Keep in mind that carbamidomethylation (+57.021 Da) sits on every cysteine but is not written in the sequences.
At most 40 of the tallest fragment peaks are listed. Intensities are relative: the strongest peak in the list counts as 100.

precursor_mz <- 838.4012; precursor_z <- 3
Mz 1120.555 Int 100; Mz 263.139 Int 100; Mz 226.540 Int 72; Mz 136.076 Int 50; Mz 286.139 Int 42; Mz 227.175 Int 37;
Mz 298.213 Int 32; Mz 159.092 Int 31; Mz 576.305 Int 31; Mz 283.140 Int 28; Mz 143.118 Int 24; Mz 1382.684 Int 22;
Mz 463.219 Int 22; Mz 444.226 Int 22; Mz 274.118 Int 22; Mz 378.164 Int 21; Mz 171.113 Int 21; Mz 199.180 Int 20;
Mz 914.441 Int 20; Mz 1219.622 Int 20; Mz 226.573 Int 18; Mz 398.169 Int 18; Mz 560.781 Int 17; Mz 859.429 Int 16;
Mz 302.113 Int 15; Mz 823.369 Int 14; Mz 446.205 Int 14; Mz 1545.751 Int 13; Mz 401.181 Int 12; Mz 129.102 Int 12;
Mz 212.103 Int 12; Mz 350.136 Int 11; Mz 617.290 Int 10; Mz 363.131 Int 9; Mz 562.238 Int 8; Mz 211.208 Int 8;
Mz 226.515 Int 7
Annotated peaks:
- y1-H2O, 129.102
- Imm-Y, 136.076
- a2, 143.118
- Imm-W, 159.092
- b2, 171.113
- int. PNA, 283.140
- b3, 286.139
- int. AYY, 398.169
- int. DWV, 401.181
- int. PNAY, 446.205
- y9^2+, 560.781
- int. PDFEK, 617.290
- y15^2+, 914.441
- y9, 1120.555
- y10, 1219.622
- y11, 1382.684
- y12, 1545.751
Putative peptide: VADWVDPNAYYVPDFEKEIDK - 90%
Calculated monoisotopic mass: 2512.1798 Da
Backbone bonds with an ion: 7 of 20
Source protein: ABC-type dipeptide transport system, periplasmic component (Ferpe_1837, H9UEE5)
Protein positions: 488-508
Taxon: Fervidobacterium pennivorans
Order not fixed by the main ion series: V1-A2, W4-D6, P7-A9, P13-K21

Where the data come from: Organism(s): Fervidobacterium pennivorans DSM 9078. Conditions of this sample: strain: DSM 9078; genome: CP003260. Protease used: trypsin. The mass spectrometer was Orbitrap Exploris 480.